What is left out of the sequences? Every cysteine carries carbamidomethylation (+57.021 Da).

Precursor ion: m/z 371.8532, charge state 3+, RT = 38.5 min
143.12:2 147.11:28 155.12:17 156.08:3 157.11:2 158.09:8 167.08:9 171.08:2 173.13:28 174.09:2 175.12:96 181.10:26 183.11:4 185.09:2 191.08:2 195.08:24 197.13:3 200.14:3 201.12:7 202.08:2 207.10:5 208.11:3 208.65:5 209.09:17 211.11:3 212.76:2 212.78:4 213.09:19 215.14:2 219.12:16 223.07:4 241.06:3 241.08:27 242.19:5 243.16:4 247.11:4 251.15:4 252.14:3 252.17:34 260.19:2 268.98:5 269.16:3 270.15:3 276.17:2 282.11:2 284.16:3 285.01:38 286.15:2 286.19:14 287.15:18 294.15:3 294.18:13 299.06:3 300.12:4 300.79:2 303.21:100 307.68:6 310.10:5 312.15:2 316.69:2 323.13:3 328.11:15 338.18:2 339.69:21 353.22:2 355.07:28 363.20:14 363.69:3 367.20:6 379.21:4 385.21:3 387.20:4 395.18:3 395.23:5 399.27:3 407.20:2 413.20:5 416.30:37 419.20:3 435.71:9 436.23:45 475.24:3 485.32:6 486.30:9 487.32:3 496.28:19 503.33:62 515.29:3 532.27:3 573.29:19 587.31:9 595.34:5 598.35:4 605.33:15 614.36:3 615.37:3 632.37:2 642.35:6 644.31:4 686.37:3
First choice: EPNSLHGGFR
Confidence in the match: 0.99
Modifications: none
Chemical formula: C48H72N16O15
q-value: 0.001
From protein: Galactose mutarotase (Galm, Q66HG4)
Position in protein: 102-111
Neutral mass: 1112.538 Da
Assigned peaks: y1 (175.12); y4 (436.23); y5 (573.29); y5^2 (287.15); b2-18 (209.09); y8-17^2 (435.71); y1-17 (158.09); y3 (379.21); y7^2 (387.20); y6 (686.37); b3-18 (323.13); y4-17 (419.20); y1-18 (157.11); int SLH (338.18)

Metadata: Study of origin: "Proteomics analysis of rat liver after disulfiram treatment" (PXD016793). Derived from Rattus norvegicus. Experimental condition: strain: Sprague-Dawley; material: liver; treatment: disulfiram; dose: 100 mg/kg body weight; medium: standard diet; time: 12 weeks. Proteins were proteolysed with trypsin. MS2 spectra: HCD, acquired on Q Exactive.